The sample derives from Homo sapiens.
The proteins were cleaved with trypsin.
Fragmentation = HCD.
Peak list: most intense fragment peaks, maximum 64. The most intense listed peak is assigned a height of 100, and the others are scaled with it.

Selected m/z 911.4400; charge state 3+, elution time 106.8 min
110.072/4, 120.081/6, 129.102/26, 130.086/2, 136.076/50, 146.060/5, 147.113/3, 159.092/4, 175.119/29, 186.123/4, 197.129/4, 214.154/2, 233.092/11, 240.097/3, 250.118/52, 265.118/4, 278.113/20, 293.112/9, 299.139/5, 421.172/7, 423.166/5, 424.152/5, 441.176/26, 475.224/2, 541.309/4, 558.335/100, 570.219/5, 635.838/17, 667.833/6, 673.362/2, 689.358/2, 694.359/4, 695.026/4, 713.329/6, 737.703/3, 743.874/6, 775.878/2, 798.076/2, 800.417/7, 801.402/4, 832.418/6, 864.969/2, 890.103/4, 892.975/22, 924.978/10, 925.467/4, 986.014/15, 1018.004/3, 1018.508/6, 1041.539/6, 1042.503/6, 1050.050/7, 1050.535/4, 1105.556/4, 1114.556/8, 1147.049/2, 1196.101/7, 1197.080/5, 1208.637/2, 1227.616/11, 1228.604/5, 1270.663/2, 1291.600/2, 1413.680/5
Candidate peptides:
1) NYYEQWGKLTDC(+57.02)VVM(+15.99)RDPASKR - 0.99
Chemical formula: C118H182N34O37S2
Precursor mass error: +4.9 ppm
Cleavages seen: 11 of 21
Protein: Heterogeneous nuclear ribonucleoproteins A2/B1 (HNRNPA2B1, P22626)
Location: 39-60
Precursor neutral mass: 2731.298 Da
What each peak is: y1 175.119, y5 558.335, y6 673.362, y11^2+ 667.833, y13^2+ 775.878, y14^2+ 832.418, y16^2+ 924.978, y17^2+ 1018.004, b2 278.113, b3 441.176, b4 570.219, y5-NH3 541.309, y11-CH4SO 1270.663, y11-CH4SO^2+ 635.838, y13-CH4SO^2+ 743.874, y14-CH4SO^2+ 800.417, y16-CH4SO^2+ 892.975, y17-CH4SO^2+ 986.014, b3-H2O 423.166, b3-NH3 424.152, a2 250.118, parent-CH4SO^3+ 890.103, internal GK 186.123, internal YE-CO 265.118, internal YE 293.112, internal YEQ 421.172, immonium Y 136.076, immonium W 159.092, y17^2+ 13C 1018.508